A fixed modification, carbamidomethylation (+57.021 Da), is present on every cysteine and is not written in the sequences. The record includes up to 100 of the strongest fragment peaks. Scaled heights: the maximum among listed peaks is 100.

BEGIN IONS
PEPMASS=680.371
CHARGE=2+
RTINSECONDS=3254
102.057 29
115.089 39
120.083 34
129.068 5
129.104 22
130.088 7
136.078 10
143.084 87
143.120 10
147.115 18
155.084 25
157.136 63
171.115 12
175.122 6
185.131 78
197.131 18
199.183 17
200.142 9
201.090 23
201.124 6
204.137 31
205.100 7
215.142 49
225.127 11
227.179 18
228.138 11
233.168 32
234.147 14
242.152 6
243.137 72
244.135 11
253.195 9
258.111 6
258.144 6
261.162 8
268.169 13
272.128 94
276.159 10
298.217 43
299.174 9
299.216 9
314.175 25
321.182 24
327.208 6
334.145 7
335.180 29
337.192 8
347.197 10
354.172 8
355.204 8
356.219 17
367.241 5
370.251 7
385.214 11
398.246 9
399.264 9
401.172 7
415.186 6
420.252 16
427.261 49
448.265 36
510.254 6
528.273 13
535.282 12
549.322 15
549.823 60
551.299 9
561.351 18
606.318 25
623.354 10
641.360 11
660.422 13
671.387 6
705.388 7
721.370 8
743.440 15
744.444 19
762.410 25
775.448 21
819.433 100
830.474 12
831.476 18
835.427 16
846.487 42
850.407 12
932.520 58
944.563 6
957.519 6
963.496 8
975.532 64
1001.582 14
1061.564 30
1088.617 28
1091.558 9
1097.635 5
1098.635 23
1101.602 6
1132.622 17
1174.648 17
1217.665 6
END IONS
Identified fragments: [(147.12, "y1 +K"), (204.14, "y2 +G"), (335.18, "y3 +M"), (448.27, "y4 +L"), (561.35, "y5 +I"), (660.42, "y6 +V"), (775.45, "y7 +D"), (846.49, "y8 +A"), (975.53, "y9 +E"), (1088.62, "y10 +I"), (1217.67, "y11 +E"), (143.08, "b2 +AA"), (272.13, "b3 +E"), (385.21, "b4 +I"), (129.10, "y1-18"), (130.09, "y1-17"), (957.52, "y9-18"), (115.09, "a2"), (244.14, "a3"), (314.18, "internal-AEI"), (415.19, "internal-EADV"), (102.06, "E immonium")]
Interpretation: AAEIEADVILMGK
ID confidence: 99%
Mods: none | Explained intensity: 31% | Cleavages seen: 11 of 12 | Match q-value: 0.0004 | Protein: Uridylate kinase (pyrH, A0A1D2LKR8) | Location: 150-162 | Stretches of unproven order: none
Apparently also in the isolation window: AILELGGVADVSSK [z=2] - b2 185.13, y2 234.15, b3 298.22, y3 321.18, y4 420.25, b4 427.26, y5 535.28, y6 606.32, y7 705.39, y8 762.41, y9 819.43, y10 932.52, y11 1061.56, y12 1174.65

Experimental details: Sample details: material: bacterial cells; medium: meat simulation medium; time: exponential growth phase. Proteolysis: trypsin. Instrument used: Q Exactive HF-X. Fragmentation used: HCD.